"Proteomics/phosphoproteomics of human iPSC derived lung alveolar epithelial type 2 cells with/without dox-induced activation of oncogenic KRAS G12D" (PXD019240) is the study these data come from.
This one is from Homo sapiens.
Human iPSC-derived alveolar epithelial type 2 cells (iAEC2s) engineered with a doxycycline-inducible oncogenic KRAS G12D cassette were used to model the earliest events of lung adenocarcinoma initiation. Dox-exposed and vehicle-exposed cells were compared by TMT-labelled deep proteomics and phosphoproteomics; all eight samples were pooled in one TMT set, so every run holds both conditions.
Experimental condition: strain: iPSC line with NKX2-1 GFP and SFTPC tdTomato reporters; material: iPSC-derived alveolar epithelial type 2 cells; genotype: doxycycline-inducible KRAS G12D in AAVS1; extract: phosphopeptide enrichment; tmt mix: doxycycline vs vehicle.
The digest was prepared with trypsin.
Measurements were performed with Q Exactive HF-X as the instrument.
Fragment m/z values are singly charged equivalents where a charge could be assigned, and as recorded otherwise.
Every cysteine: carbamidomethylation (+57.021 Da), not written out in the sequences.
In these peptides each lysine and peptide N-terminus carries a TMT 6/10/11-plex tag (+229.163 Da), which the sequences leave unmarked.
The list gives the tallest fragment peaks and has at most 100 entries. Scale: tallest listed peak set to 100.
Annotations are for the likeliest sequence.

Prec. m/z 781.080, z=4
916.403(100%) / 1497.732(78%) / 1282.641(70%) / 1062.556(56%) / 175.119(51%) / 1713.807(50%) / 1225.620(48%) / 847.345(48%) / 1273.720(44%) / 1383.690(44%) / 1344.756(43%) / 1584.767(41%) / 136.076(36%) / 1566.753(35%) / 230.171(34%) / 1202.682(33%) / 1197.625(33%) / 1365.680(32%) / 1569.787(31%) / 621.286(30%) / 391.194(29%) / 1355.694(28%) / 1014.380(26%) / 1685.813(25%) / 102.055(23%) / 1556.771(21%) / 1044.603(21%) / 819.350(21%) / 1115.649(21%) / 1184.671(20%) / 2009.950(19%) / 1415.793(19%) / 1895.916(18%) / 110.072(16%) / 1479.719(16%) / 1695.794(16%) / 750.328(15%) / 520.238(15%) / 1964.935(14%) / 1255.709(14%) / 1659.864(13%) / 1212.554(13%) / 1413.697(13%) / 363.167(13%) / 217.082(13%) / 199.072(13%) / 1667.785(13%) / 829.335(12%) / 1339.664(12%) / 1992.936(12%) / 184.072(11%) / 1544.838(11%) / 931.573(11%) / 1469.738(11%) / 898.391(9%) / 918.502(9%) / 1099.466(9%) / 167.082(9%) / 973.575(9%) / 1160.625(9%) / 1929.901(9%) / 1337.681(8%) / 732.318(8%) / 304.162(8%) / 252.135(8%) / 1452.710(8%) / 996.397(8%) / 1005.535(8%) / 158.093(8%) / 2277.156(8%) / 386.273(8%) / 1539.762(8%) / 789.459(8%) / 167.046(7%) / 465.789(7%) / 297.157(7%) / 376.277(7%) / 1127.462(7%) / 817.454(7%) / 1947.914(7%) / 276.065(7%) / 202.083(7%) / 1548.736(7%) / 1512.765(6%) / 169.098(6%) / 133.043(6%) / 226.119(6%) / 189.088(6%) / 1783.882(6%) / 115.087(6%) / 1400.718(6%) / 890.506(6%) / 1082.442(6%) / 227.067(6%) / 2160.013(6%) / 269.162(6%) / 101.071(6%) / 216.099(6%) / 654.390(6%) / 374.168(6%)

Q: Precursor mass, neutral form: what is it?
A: The calculation (m/z − 1.00728) × 4 returns 3120.291 Da.

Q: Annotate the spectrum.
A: 916.403 = y8-H3PO4+, 1497.732 = b12+, 1282.641 = b10+, 1062.556 = b8+, 175.119 = y1+, 1713.807 = b14+, 1225.620 = b9+, 1383.690 = b11+, 1584.767 = b13+, 136.076 = Imm-Y, 1566.753 = b13-H2O+, 230.171 = cleaved tag, 1197.625 = a9+, 1365.680 = b11-H2O+, 621.286 = y5+, 391.194 = y3+, 1355.694 = a11+, 1014.380 = y8+, 1685.813 = a14+, 102.055 = Imm-E, 1556.771 = a13+, 819.350 = y7-H3PO4+, 2009.950 = b17-H3PO4+, 1895.916 = b16-H3PO4+, 1479.719 = b12-H2O+, 1695.794 = b14-H2O+, 750.328 = y6+, 520.238 = y4+, 217.082 = internal-SE, 199.072 = internal-SE-H2O, 184.072 = internal-NS-H2O, 1469.738 = a12+, 918.502 = b6+, 732.318 = y6-H2O+, 304.162 = y2+, 1005.535 = b7+, 158.093 = y1-NH3+, 386.273 = b1+, 789.459 = a5+, 817.454 = b5+, 202.083 = internal-NS, 189.088 = internal-TS, 890.506 = a6+, 216.099 = internal-TN, 654.390 = b4+, 374.168 = y3-NH3+

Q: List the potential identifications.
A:
1. RGPNYTSGYGTNSELS(+79.97)NPS(+79.97)ETESER | almost certain, 99%

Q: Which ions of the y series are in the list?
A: y1, y2, y3, y4, y5, y6 and y8.

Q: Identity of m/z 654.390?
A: m/z 654.390 is identified as b4+, representing the first 4 residues (RGPN), charge 1+.

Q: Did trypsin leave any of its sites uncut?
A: Missed cleavages: 1; C-terminal to R1.

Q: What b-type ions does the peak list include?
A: b1, b4, b5, b6, b7, b8, b9, b10, b11, b12, b13 and b14.